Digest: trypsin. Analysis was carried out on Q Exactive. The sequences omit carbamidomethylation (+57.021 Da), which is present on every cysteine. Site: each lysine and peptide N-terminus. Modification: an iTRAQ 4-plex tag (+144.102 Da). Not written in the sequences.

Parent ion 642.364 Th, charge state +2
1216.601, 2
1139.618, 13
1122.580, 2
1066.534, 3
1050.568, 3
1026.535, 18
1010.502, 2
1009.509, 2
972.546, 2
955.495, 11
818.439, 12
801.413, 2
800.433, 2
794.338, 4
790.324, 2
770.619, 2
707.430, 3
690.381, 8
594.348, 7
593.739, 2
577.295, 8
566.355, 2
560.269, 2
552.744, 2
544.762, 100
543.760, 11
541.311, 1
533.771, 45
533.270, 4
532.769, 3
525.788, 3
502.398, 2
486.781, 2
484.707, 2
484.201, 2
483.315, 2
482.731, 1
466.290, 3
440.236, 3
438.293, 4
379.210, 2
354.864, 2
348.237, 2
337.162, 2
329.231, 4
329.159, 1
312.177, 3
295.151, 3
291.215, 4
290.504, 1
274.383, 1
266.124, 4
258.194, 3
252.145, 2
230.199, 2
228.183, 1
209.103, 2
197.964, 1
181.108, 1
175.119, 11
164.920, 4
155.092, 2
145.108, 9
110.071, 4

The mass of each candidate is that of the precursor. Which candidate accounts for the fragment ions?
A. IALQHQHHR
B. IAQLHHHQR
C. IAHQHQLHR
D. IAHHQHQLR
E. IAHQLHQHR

Candidate E.

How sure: confident
Fragment assignments: 1026.535 [y8] | 818.439 [y6] | 175.119 [y1] | 955.495 [y7] | 145.108 [whole tag] | 577.295 [y4] | 690.381 [y5] | 594.348 [b4] | 438.293 [a3] | 110.071 [imm(H)] | 329.231 [b2] | 440.236 [y3] | 312.177 [y2] | 258.194 [b1] | 466.290 [b3] | 707.430 [b5] | 295.151 [y2-NH3] | 230.199 [a1] | 1009.509 [y8-NH3] | 337.162 [int. AHQ] | 560.269 [y4-NH3] | 801.413 [y6-NH3] | 566.355 [a4] | 486.781 [b7^2] | 379.210 [int. HQL] | 972.546 [b7]